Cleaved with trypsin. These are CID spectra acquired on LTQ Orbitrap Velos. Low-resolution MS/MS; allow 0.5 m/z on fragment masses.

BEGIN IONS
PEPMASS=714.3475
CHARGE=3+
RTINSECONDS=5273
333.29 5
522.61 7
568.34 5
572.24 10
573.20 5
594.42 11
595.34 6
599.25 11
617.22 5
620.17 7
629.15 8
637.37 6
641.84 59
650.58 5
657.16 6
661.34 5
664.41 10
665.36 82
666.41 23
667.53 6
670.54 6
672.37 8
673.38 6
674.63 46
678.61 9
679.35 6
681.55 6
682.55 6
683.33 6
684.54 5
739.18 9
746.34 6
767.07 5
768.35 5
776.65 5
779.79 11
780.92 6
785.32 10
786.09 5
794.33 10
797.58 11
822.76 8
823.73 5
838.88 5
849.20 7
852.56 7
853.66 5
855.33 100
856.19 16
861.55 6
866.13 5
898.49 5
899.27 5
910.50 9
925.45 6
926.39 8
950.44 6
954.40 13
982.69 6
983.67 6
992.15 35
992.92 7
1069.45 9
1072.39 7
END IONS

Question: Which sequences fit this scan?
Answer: SAYLHPQQFDC[Carbamidomethyl]EPGVLGSK[Label:13C(6)15N(2)]
Probability: 0.99
Other contenders: none in contention

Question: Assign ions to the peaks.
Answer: y6 568.34, b5 572.24, b5 isotope 573.20, b10 2+ 594.42, y7 665.36, y7 isotope 666.41, b11 2+ 674.63, b12 2+ 739.18, y14 2+ 785.32, y8 794.33, y16 2+ 910.50, b8 925.45, b17 2+ 950.44, y9 954.40, y17 2+ 992.15, y10 1069.45, b9 1072.39

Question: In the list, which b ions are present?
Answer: b5, b8, b9, b10, b11, b12 and b17.

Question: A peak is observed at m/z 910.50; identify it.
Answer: m/z 910.50, ion y16 2+, the last 16 residues (LHPQQFDCEPGVLGSK), charge 2+.

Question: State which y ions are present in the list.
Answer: y6, y7, y8, y9, y10, y14, y16 and y17.